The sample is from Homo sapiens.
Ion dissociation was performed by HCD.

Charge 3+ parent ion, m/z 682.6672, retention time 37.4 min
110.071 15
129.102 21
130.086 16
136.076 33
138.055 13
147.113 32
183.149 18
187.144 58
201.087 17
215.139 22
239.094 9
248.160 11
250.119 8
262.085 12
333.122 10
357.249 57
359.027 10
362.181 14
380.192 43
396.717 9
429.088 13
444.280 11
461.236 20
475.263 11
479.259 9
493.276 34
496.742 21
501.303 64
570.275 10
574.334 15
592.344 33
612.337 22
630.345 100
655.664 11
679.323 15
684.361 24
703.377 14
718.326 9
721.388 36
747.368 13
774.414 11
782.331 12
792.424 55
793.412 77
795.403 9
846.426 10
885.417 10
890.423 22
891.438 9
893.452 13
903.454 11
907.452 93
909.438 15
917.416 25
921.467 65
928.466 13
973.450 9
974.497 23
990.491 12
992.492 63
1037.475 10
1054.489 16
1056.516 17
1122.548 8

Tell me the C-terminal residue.
It is lysine (K).

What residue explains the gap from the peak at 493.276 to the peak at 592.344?
Taking the difference yields 99.068, in agreement with valine (V), residue mass 99.068.

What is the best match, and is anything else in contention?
{"ELHIVEAEAM(ox)NYEGSPIK": "99%"}

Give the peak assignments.
H immonium (110.071), y_1-18 (129.102), y_1-17 (130.086), Y immonium (136.076), y_1 (147.113), internal EA (201.087), a_2 (215.139), internal M(ox)N (262.085), internal AM(ox)N (333.122), y_3 (357.249), b_3-18 (362.181), b_3 (380.192), b_7^2 (396.717), y_4 (444.280), b_8^2 (461.236), b_4-18 (475.263), internal HIVE (479.259), b_4 (493.276), y_5 (501.303), b_10^2 (570.275), b_5-18 (574.334), b_5 (592.344), y_6-18 (612.337), y_6 (630.345), b_6-18 (703.377), b_6 (721.388), b_7-18 (774.414), b_7 (792.424), y_7 (793.412), y_8-17 (890.423), b_8-18 (903.454), y_8 (907.452), b_8 (921.467), b_9-18 (974.497), y_9-64 (990.491), y_9 (1054.489)

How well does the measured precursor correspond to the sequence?
Using the theoretical m/z of 682.6665, one obtains an error of +1.1 ppm.